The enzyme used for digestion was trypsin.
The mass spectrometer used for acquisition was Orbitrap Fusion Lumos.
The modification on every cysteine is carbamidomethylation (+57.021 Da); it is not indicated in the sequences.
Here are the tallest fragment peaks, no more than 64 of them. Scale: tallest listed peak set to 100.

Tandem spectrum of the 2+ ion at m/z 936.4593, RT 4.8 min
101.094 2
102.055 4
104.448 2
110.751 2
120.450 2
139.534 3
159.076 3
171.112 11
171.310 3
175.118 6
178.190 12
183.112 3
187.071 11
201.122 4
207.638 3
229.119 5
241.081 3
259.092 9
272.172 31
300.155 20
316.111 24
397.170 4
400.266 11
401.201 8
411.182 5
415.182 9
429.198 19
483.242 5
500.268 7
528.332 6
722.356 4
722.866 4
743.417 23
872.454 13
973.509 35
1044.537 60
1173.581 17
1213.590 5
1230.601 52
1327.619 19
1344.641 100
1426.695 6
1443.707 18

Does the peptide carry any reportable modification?
No modifications to list.

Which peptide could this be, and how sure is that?
LGEEVNGEATESQQKPR
ID confidence: 99%

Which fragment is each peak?
175.12 = y1 | 272.17 = y2 | 400.27 = y3 | 528.33 = y4 | 743.42 = y6 | 872.45 = y7 | 973.51 = y8 | 1044.54 = y9 | 1173.58 = y10 | 1230.60 = y11 | 1344.64 = y12 | 1443.71 = y13 | 722.36 = y13(2+) | 171.11 = b2 | 300.16 = b3 | 429.20 = b4 | 1213.59 = y11-17 | 1327.62 = y12-17 | 1426.70 = y13-17 | 411.18 = b4-18 | 401.20 = a4 | 159.08 = GE-28 internal | 187.07 = GE internal | 201.12 = EV-28 internal | 229.12 = EV internal | 241.08 = EE-18 internal | 259.09 = EE internal | 316.11 = GEE internal | 415.18 = GEEV internal | 102.06 = imm E

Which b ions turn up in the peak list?
b2, b3 and b4.

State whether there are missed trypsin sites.
No, none.

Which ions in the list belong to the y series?
y1, y2, y3, y4, y6, y7, y8, y9, y10, y11, y12 and y13.

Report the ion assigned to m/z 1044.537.
Peak m/z 1044.537 -> y9: the last 9 residues (ATESQQKPR), charge 1+.